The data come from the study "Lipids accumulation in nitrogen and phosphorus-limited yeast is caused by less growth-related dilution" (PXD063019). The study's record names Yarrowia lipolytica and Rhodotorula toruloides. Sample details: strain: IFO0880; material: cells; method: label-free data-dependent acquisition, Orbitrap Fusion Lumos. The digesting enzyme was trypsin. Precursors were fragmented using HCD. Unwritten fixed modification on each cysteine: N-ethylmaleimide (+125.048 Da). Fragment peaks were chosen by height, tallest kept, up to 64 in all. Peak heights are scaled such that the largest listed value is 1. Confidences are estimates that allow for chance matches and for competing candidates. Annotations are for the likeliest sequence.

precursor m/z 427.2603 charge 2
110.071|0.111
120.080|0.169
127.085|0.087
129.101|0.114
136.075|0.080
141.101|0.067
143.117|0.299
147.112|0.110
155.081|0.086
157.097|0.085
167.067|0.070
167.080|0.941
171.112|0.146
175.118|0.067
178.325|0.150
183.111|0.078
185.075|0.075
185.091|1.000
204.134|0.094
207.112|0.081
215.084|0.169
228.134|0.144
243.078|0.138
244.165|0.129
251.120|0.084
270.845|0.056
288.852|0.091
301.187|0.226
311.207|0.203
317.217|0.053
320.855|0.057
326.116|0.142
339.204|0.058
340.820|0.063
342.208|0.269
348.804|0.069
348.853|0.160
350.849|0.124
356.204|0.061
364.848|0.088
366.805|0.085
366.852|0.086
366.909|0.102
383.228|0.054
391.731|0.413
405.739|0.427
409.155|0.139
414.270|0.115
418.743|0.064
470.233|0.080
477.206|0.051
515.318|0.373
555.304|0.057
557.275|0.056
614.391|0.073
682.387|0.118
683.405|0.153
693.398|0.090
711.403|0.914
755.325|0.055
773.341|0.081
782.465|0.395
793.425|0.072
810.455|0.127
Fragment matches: y1 at 147.112 | y2 at 244.165 | y3 at 301.187 | y4 at 414.270 | y5 at 515.318 | y6 at 614.391 | y7 at 683.405 | y7^2 at 342.208 | y8 at 782.465 | b2 at 171.112 | b4 at 339.204 | y1-18 at 129.101 | y8-17^2 at 383.228 | a2 at 143.117 | a4 at 311.207 | prec-17^2 at 418.743
Peptide call: AVS[Dehydrated]VTLGPK
ID confidence: 0.90
PTMs: dehydration on S3; Elemental formula: C39H68N10O11; Theoretical neutral mass: 852.5069 Da; Precursor error: -1.0 ppm; Bonds covered: 8 of 8; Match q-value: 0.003